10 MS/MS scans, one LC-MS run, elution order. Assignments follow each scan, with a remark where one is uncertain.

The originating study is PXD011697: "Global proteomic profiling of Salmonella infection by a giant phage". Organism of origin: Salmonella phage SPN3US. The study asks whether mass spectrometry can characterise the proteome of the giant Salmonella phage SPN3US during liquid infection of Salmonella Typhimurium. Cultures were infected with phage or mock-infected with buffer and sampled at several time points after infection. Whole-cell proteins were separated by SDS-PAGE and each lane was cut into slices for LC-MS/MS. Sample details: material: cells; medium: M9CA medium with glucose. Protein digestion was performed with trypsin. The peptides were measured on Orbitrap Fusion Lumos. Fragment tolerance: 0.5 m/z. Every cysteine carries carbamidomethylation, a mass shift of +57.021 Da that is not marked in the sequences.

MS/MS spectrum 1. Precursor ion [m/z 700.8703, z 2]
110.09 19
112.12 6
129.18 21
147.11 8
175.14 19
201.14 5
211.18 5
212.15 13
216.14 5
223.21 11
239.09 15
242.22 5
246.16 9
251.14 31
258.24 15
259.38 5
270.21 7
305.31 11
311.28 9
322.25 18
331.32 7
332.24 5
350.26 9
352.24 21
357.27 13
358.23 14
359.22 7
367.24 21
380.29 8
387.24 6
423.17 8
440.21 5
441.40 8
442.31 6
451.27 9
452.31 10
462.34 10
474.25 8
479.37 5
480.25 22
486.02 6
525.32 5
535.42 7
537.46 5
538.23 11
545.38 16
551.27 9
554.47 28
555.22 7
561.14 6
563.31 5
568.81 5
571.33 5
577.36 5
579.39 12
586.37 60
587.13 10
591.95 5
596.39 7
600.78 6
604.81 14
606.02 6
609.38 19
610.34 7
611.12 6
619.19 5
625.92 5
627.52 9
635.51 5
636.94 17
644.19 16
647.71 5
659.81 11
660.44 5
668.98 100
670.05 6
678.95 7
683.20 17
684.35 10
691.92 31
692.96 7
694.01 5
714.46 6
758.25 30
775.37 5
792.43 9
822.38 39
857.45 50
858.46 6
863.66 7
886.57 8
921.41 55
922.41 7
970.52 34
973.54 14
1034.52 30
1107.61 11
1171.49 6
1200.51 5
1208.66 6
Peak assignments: y1 +R = 175.14, y2 +M[Oxidation] = 322.25, y3 +E = 451.27, y4 +S = 538.23, y5 +A = 609.38, y7 +NV = 822.38, y8 +V = 921.41, y9 +L = 1034.52, y10 2+ +H = 586.37, y11 2+ +T = 636.94, b3 +KTH = 367.24, b4 +L = 480.25, b5 +V = 579.39, b7 +NV = 792.43, b8 +A = 863.66, b2-H2O = 212.15, b3-NH3 = 350.26, b4-H2O = 462.34, b7-NH3 = 775.37, b11-H2O = 1208.66, a4 = 452.31, precursor-H2O 2+ = 691.92, immonium H = 110.09, y5 isotope = 610.34, y8 isotope = 922.41
Match: KTHLVNVASEM[Oxidation]R
Probability correct: 99%
Calculated monoisotopic mass: 1399.7242 Da

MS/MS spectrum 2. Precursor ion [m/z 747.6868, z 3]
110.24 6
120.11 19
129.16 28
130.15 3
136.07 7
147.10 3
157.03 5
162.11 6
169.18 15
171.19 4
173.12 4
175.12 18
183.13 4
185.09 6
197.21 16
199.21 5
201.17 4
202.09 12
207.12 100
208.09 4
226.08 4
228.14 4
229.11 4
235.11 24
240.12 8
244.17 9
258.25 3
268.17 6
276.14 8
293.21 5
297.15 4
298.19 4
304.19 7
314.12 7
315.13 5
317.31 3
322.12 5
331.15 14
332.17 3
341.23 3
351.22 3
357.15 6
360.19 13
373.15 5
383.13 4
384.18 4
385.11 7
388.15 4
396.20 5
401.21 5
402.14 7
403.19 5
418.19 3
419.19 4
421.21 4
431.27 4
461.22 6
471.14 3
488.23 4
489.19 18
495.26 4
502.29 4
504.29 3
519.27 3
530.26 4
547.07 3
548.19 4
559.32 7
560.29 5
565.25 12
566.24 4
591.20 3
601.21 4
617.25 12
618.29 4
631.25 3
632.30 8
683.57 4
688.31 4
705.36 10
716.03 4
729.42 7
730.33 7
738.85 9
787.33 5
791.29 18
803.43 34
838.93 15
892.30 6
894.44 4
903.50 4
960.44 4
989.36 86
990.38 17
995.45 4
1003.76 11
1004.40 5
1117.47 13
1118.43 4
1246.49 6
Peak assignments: y1 +R = 175.12, y2 +E = 304.19, y6 = 791.29, y8 +PT = 989.36, y9 +K = 1117.47, y10 +E = 1246.49, y11 2+ +Y = 705.36, y13 2+ +PV = 803.43, y15 2+ +EA = 903.50, y17 2+ +SN = 1003.76, b2 +SF = 235.11, b3 +S = 322.12, b9 = 995.45, b4-H2O = 418.19, b9-H2O 2+ = 489.19, a2 = 207.12, y4 or b5 = 565.25, y14 2+ or b15 2+ = 838.93, immonium F = 120.11, immonium Y = 136.07, y8 isotope = 990.38, y9 isotope = 1118.43
Match: SFSNEAPVYEKPTPENFER
Probability correct: 99%
Calculated monoisotopic mass: 2240.0386 Da; Source protein: Putative nuclease SbcCD D subunit (SPN3US_0027, G5DEC0); Species: Salmonella phage

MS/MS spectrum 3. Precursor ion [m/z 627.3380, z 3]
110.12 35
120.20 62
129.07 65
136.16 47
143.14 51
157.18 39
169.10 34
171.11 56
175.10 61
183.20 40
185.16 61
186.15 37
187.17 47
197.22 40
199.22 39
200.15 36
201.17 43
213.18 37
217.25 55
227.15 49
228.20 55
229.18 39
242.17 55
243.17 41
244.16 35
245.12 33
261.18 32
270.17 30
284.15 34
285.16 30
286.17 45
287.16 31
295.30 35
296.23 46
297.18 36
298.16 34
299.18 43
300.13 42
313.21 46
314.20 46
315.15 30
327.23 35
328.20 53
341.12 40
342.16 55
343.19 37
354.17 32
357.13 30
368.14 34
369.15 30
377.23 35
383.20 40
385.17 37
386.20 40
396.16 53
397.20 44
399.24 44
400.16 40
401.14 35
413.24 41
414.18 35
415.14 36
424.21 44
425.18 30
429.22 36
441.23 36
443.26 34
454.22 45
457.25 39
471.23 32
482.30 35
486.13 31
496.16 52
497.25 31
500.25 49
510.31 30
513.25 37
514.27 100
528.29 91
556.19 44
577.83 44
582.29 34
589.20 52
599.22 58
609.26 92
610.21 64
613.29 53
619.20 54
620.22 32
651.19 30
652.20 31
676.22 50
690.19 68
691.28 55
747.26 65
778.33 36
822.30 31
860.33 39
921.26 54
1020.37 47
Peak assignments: y1 +R = 175.10, y12 2+ = 613.29, b2 +GL = 171.11, b3 +A = 242.17, b6 +AGA = 441.23, b7 +D = 556.19, b14 2+ = 619.20, a2 = 143.14, b4 or y3-H2O = 313.21, immonium F = 120.20
Match: GLAAGADVSFGSFGLKAVGR
Probability correct: 98%
Calculated monoisotopic mass: 1878.9952 Da

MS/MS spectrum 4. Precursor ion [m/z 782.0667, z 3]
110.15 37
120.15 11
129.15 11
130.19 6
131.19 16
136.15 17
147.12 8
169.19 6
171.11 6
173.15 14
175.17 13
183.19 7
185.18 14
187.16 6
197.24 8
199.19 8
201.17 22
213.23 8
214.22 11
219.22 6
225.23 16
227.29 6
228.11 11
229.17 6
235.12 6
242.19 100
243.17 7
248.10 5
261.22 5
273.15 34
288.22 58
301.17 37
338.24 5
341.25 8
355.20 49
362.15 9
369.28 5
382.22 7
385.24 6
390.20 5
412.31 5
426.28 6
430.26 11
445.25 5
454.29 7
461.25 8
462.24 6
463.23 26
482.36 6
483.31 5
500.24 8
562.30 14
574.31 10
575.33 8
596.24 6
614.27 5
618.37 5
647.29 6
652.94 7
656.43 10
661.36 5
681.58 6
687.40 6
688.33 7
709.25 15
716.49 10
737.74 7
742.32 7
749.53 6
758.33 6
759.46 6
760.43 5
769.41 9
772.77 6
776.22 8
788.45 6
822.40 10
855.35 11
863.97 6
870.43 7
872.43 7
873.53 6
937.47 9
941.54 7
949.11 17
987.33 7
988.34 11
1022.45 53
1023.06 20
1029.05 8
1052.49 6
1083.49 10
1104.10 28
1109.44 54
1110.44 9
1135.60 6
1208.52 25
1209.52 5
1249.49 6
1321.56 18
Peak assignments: y1 +R = 175.17, y2 +I = 288.22, y7 = 769.41, y8 +T = 870.43, y9 +A = 941.54, y12 2+ +RDV = 656.43, y15 2+ +NWD = 863.97, y17 2+ +GI = 949.11, y18 2+ +F = 1022.45, y19 2+ +Y = 1104.10, b2 +HY = 301.17, b5 +FGI = 618.37, b10 2+ = 652.94, b13 2+ +VAT = 788.45, b18 2+ = 1029.05, b3-H2O = 430.26, a2 = 273.15, immonium H = 110.15, immonium F = 120.15, immonium Y = 136.15
Match: HYFGINWDRDVATPVVADIR
Probability correct: 99%
Calculated monoisotopic mass: 2343.1760 Da

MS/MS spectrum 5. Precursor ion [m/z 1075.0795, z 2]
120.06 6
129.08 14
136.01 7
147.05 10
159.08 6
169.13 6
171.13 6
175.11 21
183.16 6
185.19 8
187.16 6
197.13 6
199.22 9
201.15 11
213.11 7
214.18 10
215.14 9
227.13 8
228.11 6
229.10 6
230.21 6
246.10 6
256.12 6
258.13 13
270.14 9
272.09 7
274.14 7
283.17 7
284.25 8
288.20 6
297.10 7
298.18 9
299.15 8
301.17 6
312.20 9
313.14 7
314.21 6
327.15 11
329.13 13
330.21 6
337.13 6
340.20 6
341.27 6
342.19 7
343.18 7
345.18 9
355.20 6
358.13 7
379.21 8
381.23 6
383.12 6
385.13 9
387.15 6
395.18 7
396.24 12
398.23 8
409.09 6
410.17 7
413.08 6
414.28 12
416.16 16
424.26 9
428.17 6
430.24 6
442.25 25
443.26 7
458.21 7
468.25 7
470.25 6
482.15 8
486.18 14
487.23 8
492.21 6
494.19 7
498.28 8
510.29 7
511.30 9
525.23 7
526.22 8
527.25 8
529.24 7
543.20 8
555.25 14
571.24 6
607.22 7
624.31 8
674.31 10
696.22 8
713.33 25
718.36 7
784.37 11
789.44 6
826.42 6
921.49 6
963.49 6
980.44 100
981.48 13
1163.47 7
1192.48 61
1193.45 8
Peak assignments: y1 +R = 175.11, y2 +A = 246.10, y4 +GI = 416.16, y7 +PAE = 713.33, y8 +A = 784.37, y10 +PV = 980.44, y12 +PD = 1192.48, b3 +GGV = 214.18, b4 +I = 327.15, b5 +D = 442.25, b6 +I = 555.25, y2-NH3 = 229.10, y3-NH3 = 342.19, y4-H2O = 398.23, y10-NH3 = 963.49, b5-H2O = 424.26, b9-H2O = 826.42, b5 isotope = 443.26, y10 isotope = 981.48, y12 isotope = 1193.45
Match: GGVIDITTSIPDPVAPAEGIAR
Probability correct: 99%
Calculated monoisotopic mass: 2148.1426 Da

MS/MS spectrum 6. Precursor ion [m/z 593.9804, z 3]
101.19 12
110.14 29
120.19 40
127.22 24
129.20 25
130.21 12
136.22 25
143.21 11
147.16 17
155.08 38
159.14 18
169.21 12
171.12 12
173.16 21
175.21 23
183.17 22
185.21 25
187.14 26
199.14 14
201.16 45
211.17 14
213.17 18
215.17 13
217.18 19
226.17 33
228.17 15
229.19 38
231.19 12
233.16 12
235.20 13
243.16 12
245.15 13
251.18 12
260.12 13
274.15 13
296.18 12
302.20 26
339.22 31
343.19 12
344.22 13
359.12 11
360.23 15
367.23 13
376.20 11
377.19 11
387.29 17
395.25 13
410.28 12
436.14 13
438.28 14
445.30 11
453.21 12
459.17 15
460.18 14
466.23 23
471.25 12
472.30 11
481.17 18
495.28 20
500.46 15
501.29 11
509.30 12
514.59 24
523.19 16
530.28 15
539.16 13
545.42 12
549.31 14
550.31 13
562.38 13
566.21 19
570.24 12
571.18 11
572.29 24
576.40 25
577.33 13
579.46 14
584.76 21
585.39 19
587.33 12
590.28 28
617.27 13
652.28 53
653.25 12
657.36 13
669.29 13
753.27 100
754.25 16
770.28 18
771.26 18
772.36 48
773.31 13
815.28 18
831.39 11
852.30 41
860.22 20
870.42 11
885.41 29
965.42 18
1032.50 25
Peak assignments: y1 +R = 175.21, y3 +YQ = 466.23, y5 +GE = 652.28, y6 +T = 753.27, y7 +V = 852.30, y8 +L = 965.42, b2 +VE = 229.19, b3 +F = 376.20, b5 +TL = 590.28, b7 +PQ = 815.28, b4-H2O = 459.17, b5-H2O = 572.29, b6-H2O = 669.29, a2 = 201.16, immonium F = 120.19, immonium Y = 136.22, y5 isotope = 653.25, y6 isotope = 754.25
Match: VEFTLPQLVTGEYQR
Probability correct: 99%
Calculated monoisotopic mass: 1778.9203 Da

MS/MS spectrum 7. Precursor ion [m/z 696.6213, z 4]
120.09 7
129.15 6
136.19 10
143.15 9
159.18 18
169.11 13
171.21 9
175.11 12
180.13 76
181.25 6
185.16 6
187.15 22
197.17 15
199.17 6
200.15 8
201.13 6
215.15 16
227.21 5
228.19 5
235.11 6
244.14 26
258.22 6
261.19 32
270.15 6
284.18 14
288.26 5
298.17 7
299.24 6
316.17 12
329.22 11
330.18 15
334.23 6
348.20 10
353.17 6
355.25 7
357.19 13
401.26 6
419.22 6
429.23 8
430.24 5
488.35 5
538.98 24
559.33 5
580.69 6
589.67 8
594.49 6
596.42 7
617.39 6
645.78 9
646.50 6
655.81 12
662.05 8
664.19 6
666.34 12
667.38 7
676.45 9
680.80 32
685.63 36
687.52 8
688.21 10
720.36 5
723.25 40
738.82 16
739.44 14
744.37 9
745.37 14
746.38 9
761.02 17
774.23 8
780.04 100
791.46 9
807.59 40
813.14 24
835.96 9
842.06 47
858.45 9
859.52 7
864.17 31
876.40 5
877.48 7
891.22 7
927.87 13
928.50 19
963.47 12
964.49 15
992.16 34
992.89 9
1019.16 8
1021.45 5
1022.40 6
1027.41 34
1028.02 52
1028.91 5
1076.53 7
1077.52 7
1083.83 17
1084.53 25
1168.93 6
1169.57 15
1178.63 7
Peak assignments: y1 +R = 175.11, y2 +L = 288.26, y7 = 791.46, y9 +RE = 1076.53, y13 2+ = 807.59, y14 2+ +L = 864.17, y15 2+ +Q = 927.87, y16 2+ +Q = 992.16, y16 3+ = 662.05, y17 2+ +A = 1028.02, y17 3+ = 685.63, y18 2+ +I = 1084.53, y18 3+ = 723.25, y19 3+ +L = 761.02, y21 3+ +VG = 813.14, y22 3+ +S = 842.06, b2 +LM[Oxidation] = 261.19, b3 +S = 348.20, b6 +VGL = 617.39, y2-H2O = 270.15, y6-H2O = 676.45, b3-H2O = 330.18, b4-H2O or y4-NH3 = 429.23, y9 2+ or y13 3+ = 538.98, y20 3+ or b20 3+ = 780.04, b20 2+ or y20 2+ = 1169.57, immonium F = 120.09, immonium W = 159.18
Match: LM[Oxidation]SVGLIAQQLHWVDREPFTGTLR
Probability correct: 99%
Calculated monoisotopic mass: 2782.4589 Da

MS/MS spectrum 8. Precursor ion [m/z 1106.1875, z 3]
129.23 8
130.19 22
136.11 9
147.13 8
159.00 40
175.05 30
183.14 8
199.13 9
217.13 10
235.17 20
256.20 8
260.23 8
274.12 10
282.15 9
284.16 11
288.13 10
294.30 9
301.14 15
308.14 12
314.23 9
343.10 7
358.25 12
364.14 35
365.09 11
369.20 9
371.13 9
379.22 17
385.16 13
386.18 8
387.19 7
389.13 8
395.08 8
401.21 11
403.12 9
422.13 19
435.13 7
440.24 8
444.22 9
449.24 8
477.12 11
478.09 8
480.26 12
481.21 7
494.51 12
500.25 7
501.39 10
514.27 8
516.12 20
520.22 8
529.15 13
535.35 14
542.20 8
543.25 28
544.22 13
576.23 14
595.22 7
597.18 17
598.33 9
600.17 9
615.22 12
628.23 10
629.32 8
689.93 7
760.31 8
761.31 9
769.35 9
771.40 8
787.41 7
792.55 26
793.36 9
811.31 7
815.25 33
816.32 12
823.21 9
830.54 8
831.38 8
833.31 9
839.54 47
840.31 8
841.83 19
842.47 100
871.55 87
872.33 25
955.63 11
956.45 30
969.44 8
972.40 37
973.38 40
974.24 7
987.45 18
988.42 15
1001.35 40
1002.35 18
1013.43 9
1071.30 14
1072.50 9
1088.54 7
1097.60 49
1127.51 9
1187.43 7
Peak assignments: y1 +K = 147.13, y3 2+ +AM[Oxidation] = 183.14, y4 +G = 422.13, y5 +L = 535.35, y7 +YA = 769.35, y7 2+ = 385.16, y16 2+ = 823.21, y17 2+ +P = 871.55, b3 +RED = 401.21, b4 +D = 516.12, b5 +V = 615.22, b5 2+ = 308.14, b7 +SL = 815.25, b8 +W = 1001.35, b8 2+ = 501.39, b5-H2O = 597.18, a7 = 787.41, a8 = 973.38, immonium Y = 136.11, immonium W = 159.00, b7 isotope = 816.32, b8 isotope = 1002.35
Match: REDDVSLWWSEATPPLATGSGYEYALGAM[Oxidation]K
Probability correct: 99%
Calculated monoisotopic mass: 3315.5394 Da; Source protein: Uncharacterized protein (SPN3US_0001, G5DE94); Species: Salmonella phage

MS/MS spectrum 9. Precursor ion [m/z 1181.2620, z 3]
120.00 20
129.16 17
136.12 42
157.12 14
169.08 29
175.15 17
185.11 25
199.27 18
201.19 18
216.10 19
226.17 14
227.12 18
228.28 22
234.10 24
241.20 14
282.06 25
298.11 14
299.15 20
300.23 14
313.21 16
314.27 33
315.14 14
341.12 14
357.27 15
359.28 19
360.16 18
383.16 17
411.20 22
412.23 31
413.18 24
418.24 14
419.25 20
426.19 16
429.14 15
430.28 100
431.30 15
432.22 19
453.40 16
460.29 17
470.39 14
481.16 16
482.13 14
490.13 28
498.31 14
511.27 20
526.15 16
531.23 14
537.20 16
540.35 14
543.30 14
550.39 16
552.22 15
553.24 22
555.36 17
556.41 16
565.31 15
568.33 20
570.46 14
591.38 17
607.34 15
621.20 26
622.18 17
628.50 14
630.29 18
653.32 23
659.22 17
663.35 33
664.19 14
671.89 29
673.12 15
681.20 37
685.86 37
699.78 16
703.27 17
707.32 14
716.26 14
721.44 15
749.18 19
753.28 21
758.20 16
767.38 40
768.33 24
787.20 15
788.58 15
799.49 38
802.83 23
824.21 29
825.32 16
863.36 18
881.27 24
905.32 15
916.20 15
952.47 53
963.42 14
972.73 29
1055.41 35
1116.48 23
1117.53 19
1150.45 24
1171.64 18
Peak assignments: y2 +SK = 234.10, y4 +PV = 430.28, y5 +I = 543.30, y6 +S = 630.29, y7 +H = 767.38, y15 2+ = 799.49, b6 = 481.16, b6 2+ = 241.20, b8 +SI = 681.20, b8 2+ = 341.12, b11 +SLA = 952.47, b13 2+ +CE = 621.20, b14 2+ +E = 685.86, b16 2+ +YA = 802.83, y4-H2O = 412.23, b8-H2O = 663.35, b10-H2O = 863.36, a8 = 653.32, immonium Y = 136.12, y4 isotope = 431.30, b8-H2O isotope = 664.19
Match: AGASGHSISLACEEYALNLPAIESYIGHSIPVSK
Probability correct: 99%
Calculated monoisotopic mass: 3540.7559 Da

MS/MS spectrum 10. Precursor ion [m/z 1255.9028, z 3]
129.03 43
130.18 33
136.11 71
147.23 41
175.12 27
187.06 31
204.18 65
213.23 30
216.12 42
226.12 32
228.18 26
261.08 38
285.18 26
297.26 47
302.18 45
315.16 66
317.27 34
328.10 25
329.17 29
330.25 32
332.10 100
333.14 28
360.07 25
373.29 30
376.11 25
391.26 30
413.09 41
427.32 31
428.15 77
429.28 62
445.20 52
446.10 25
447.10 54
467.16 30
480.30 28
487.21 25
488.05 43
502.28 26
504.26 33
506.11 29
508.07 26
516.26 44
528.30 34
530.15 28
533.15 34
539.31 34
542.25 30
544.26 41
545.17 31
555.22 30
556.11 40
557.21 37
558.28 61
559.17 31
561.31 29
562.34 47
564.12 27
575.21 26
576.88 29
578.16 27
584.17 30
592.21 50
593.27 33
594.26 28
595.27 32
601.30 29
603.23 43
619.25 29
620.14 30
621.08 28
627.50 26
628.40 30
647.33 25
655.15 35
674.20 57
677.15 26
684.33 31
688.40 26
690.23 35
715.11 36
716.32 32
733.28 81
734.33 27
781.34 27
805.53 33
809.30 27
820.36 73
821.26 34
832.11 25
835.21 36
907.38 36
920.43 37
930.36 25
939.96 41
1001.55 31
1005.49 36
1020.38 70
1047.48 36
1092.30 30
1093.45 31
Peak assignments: y1 +K = 147.23, y8 2+ = 506.11, y16 2+ = 1001.55, b3 +EVT = 330.25, b5 +TA = 502.28, b6-H2O = 647.33, a3 = 302.18, immonium Y = 136.11
Match: EVTTAYICEQHTHGHACQLCEMVM[Oxidation]EGRARFK
Probability correct: 65%
Other candidates: EVTTAYICEQHTHGHACQLCEM[Oxidation]VMEGRARFK, 25%